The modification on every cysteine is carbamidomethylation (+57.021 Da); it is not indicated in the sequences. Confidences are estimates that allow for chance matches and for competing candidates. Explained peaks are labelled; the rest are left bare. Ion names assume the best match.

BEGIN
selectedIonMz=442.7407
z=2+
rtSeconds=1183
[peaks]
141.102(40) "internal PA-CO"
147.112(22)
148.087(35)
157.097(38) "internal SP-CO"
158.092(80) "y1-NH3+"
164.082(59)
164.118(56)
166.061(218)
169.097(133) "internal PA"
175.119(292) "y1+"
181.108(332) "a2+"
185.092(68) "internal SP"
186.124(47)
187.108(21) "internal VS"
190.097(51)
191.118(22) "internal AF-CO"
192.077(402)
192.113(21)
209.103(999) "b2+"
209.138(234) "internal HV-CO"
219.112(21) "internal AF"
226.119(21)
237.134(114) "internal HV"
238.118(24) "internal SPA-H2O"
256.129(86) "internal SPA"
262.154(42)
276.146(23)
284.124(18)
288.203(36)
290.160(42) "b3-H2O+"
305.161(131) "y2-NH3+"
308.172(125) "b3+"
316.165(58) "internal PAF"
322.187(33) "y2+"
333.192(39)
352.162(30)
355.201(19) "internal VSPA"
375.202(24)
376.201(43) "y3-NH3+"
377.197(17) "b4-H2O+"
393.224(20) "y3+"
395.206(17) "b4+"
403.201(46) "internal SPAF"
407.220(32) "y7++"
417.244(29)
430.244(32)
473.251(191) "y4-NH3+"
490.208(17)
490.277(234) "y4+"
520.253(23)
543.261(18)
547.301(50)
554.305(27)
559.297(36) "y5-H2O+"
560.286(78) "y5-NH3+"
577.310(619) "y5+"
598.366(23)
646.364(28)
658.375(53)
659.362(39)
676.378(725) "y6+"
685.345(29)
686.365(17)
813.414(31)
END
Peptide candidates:
1) AHVSPAFR (very strong)
Modified residues: none | Chemical formula: C40H61N13O10 | Share of listed intensity explained: 76% | Bond coverage: 7 of 7 | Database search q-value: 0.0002 | Organism: Madurella mycetomatis

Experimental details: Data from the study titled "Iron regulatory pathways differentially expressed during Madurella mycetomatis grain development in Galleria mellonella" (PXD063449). Source species: Madurella mycetomatis. Experimental condition: strain: MM55; material: mycelia; treatment: iron limitation; time: 7 days; medium: iron-deplete yeast nitrogen base with glucose and glutamine, pH 6.5; extract: SDS lysate, FASP tryptic digest. Proteolytic enzyme: trypsin. Acquisition: HCD on Q Exactive.